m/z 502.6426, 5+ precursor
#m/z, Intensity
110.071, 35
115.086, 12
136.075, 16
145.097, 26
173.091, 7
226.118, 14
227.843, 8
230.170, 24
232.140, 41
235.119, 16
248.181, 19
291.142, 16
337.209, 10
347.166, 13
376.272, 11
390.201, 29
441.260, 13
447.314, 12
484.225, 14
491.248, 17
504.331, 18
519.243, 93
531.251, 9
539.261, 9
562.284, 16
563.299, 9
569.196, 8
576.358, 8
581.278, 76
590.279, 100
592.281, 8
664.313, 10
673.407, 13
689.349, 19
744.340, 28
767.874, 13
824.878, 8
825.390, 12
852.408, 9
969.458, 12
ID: [TMT6plex]-C[Carbamidomethyl]EAVTADSRPHSPQYPHDGR
Match confidence: 0.99
PTMs: a TMT 6/10/11-plex tag on the N-terminus and carbamidomethylation on C1; Error: -0.0 ppm; Share of listed intensity explained: 76%; Protein's organism: Homo sapiens; Observed mass: 2508.177 Da; Residues the ladder does not order: T5-A6, D7-S12, P13-Q14, G19-R20
Matched peaks:
imm. H 110.071
imm. Y 136.075
internal-TA-CO 145.097
internal-TA 173.091
internal-PQ 226.118
tag ion 230.170
y2 232.140
internal-PH 235.119
y5²⁺ 291.142
y3 347.166
b1 390.201
y4 484.225
a2 491.248
b2 519.243
a3 562.284
y5 581.278
b3 590.279
y18³⁺ 664.313
b4 689.349
y6 744.340
y14²⁺ 824.878
y8 969.458

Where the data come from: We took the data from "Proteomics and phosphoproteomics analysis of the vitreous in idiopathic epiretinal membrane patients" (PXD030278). Source organism: Homo sapiens. Experimental condition: material: vitreous humor. Digestion: trypsin. Mass spectrometer Orbitrap Exploris 480, fragmentation HCD.